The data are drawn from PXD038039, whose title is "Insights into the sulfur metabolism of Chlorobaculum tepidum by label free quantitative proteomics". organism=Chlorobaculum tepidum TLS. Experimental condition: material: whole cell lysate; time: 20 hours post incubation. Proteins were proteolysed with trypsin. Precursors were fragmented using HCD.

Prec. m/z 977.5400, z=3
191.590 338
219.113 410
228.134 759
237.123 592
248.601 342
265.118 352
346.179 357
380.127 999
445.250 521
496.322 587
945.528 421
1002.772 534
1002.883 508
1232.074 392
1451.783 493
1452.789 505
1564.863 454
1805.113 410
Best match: VQTYLVM(+15.99)VVFAVLGWFALYFAHLVK
Confidence in the match: 60%
Identified fragments: b2 (228.134), internal VM(+15.99)V (346.179), internal VM(+15.99)VV (445.250), y4 (496.322), y12 (1451.783), y12 iso1 (1452.789), y13 (1564.863)